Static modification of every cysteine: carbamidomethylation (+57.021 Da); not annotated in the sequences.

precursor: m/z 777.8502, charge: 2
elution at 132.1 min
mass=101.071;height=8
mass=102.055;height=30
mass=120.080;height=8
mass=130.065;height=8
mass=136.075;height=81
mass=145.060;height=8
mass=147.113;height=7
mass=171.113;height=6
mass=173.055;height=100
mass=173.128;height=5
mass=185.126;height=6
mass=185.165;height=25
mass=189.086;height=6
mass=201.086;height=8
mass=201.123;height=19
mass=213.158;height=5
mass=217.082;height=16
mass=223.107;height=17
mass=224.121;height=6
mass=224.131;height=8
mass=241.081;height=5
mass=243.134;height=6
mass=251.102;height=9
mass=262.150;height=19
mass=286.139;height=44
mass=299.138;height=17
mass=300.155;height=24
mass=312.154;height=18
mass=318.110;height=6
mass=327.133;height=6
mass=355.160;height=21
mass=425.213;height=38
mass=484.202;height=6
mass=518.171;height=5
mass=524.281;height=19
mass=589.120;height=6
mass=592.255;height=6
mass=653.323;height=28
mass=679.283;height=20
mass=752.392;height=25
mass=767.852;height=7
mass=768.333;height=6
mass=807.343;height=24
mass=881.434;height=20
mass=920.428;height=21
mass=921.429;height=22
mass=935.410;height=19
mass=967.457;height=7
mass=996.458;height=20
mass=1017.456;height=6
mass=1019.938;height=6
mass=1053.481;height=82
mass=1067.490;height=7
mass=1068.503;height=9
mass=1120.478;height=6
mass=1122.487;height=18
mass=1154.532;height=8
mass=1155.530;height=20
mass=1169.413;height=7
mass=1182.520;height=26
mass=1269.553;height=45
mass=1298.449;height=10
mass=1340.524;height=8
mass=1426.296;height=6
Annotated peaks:
* 102.06 = E immonium
* 136.08 = Y immonium
* 145.06 = a1
* 173.06 = b1
* 173.13 = internal-IS-28
* 189.09 = internal-SE-28
* 201.12 = internal-IS
* 217.08 = internal-SE
* 223.11 = internal-YS-28
* 251.10 = internal-YS
* 262.15 = y2
* 286.14 = b2
* 355.16 = b3-18
* 425.21 = y3
* 484.20 = b4-18
* 524.28 = y4
* 653.32 = y5
* 752.39 = y6
* 881.43 = y7
* 996.46 = y8
* 1053.48 = y9
* 1182.52 = y10
* 1269.55 = y11
Match: (+43.01)-EISEGDEVEVYSR 0.99
Bond coverage: 11 of 12
Protein: RNA-binding protein FXR1 (FXR1, P51114)
Organism: Homo sapiens
Residues whose order the peaks leave open: S12-R13

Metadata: The sample material stems from Homo sapiens. Sample conditions: material: cells; strain: 143B.TK- and its rho0 derivative (mixed); method: SILAC labelling, Q Exactive; silac mix: rho0 cells versus parental 143B.TK- cells; fraction: pH 3. The enzyme used for digestion was trypsin. Dissociation method: HCD.